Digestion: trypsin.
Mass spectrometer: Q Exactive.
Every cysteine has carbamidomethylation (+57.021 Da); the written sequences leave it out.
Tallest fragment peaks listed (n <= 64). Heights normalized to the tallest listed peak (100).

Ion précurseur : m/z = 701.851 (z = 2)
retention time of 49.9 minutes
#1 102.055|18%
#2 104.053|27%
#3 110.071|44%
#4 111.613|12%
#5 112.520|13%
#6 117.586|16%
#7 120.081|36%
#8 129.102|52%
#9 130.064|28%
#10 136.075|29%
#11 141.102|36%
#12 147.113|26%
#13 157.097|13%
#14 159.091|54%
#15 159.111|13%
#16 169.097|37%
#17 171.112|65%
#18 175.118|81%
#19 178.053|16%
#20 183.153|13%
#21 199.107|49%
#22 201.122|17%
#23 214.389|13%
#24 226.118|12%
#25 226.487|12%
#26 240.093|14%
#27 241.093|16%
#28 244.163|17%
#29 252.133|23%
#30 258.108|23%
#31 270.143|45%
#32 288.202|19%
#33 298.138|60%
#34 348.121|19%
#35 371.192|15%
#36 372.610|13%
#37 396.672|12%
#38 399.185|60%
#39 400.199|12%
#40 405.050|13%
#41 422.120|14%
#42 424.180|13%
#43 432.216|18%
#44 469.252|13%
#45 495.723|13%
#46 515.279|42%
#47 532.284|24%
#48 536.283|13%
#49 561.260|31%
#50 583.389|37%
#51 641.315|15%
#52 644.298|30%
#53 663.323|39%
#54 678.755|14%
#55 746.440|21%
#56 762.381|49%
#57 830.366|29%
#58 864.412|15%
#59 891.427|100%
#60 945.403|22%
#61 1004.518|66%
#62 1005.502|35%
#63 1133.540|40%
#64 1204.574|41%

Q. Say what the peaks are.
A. y1 (175.12); y5 (532.28); y6 (663.32); y7 (762.38); y8 (891.43); y9 (1004.52); y10 (1133.54); b2 (199.11); b3 (270.14); b4 (399.19); b6 (641.32); b3-18 (252.13); a2 (171.11); a4 (371.19); int. PAE (298.14); immonium E (102.06); immonium M (104.05)

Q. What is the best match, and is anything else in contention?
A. TPAEIEVMAQASR (prob. 99%)

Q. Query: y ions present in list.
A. y1, y5, y6, y7, y8, y9 and y10.